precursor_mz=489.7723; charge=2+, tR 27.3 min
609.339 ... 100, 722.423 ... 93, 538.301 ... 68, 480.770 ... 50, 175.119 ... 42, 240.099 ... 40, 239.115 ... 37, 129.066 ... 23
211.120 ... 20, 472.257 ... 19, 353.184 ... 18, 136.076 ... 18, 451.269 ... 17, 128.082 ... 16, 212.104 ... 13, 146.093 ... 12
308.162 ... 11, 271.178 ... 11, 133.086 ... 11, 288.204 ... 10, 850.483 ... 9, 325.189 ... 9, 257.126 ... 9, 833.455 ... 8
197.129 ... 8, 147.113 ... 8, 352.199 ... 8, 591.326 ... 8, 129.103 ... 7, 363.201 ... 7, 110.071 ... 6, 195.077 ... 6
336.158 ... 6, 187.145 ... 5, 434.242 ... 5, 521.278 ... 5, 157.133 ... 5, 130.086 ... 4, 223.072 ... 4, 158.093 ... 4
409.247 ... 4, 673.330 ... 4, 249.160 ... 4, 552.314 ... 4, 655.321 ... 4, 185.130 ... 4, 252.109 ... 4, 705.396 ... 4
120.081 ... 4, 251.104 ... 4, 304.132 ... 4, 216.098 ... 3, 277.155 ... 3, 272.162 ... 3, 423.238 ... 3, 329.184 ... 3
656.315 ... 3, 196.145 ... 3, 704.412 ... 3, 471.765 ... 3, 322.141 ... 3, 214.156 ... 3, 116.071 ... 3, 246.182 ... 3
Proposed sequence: QQLASYIR
Certainty: firm
Modifications: none
Elemental formula: C43H71N13O13
Theoretical neutral mass: 977.5294 Da
Share of listed intensity explained: 72%
Backbone bonds with an ion: 7 of 7
Species: Drosophila melanogaster
Precursor neutral mass: 977.530 Da
Stretches of unproven order: none
Ion assignments:
m/z 175.119: y1
m/z 288.204: y2
m/z 451.269: y3
m/z 538.301: y4
m/z 609.339: y5
m/z 722.423: y6
m/z 850.483: y7
m/z 257.126: b2
m/z 158.093: y1-NH3
m/z 271.178: y2-NH3
m/z 434.242: y3-NH3
m/z 521.278: y4-NH3
m/z 591.326: y5-H2O
m/z 704.412: y6-H2O
m/z 705.396: y6-NH3
m/z 833.455: y7-NH3
m/z 239.115: b2-H2O
m/z 240.099: b2-NH3
m/z 352.199: b3-H2O
m/z 353.184: b3-NH3
m/z 423.238: b4-H2O
m/z 673.330: b6-H2O
m/z 480.770: precursor-H2O++
m/z 157.133: internal LA-CO
m/z 185.130: internal LA
m/z 249.160: internal YI-CO
m/z 251.104: internal SY
m/z 272.162: internal LAS
m/z 277.155: internal YI
m/z 304.132: internal ASY-H2O
m/z 322.141: internal ASY
m/z 136.076: Y immonium

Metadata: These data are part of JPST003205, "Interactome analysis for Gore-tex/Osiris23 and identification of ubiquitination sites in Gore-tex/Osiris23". Species sampled: Drosophila melanogaster. The sample: strain: Schneider 2 (S2) cells; material: cultured cells; medium: Sf-900II serum-free medium. Protease: trypsin.